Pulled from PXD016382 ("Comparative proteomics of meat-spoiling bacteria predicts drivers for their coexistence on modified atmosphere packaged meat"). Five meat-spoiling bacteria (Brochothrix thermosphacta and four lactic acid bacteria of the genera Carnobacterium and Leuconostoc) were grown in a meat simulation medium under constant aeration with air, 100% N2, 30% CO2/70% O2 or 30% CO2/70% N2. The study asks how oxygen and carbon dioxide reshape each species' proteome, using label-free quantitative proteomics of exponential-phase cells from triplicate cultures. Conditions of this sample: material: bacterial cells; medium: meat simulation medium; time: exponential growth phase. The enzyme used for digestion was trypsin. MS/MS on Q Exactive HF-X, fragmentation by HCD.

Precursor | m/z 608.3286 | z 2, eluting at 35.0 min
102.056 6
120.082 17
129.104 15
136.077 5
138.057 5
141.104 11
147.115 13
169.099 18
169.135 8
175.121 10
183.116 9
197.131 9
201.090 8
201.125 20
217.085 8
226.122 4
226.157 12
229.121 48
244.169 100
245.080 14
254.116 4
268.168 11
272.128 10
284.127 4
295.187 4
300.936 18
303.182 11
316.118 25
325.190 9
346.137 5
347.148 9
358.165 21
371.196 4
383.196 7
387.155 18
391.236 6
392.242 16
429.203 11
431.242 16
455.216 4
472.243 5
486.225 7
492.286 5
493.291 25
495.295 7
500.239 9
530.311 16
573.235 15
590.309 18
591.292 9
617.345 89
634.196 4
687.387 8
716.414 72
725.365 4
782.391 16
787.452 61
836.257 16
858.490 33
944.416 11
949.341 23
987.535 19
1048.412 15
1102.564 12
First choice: LDEAAVSVQGAR
Posterior probability: 99%
Other candidates: none
PTMs: none
Elemental formula: C50H86N16O19
Share of listed intensity explained: 52%
Cleavages seen: 10 of 11
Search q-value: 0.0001
Protein's organism: Leuconostoc gasicomitatum
Order taken from the database: G10-A11
Identified fragments:
102.056 6 Imm-E
120.082 17 unassigned
129.104 15 unassigned
136.077 5 unassigned
138.057 5 unassigned
141.104 11 unassigned
147.115 13 unassigned
169.099 18 unassigned
169.135 8 unassigned
175.121 10 y1
183.116 9 unassigned
197.131 9 unassigned
201.090 8 int(EA)
201.125 20 a2
217.085 8 int(DE-CO)
226.122 4 unassigned
226.157 12 unassigned
229.121 48 b2
244.169 100 unassigned
245.080 14 int(DE)
254.116 4 int(EAA-H2O)
268.168 11 unassigned
272.128 10 int(EAA)
284.127 4 unassigned
295.187 4 unassigned
300.936 18 unassigned
303.182 11 y3
316.118 25 int(DEA)
325.190 9 unassigned
346.137 5 unassigned
347.148 9 unassigned
358.165 21 b3
371.196 4 int(EAAV)
383.196 7 unassigned
387.155 18 int(DEAA)
391.236 6 unassigned
392.242 16 unassigned
429.203 11 b4
431.242 16 y4
455.216 4 unassigned
472.243 5 a5
486.225 7 unassigned
492.286 5 unassigned
493.291 25 unassigned
495.295 7 unassigned
500.239 9 b5
530.311 16 y5
573.235 15 unassigned
590.309 18 unassigned
591.292 9 unassigned
617.345 89 y6
634.196 4 unassigned
687.387 8 unassigned
716.414 72 y7
725.365 4 unassigned
782.391 16 unassigned
787.452 61 y8
836.257 16 unassigned
858.490 33 y9
944.416 11 unassigned
949.341 23 unassigned
987.535 19 y10
1048.412 15 unassigned
1102.564 12 y11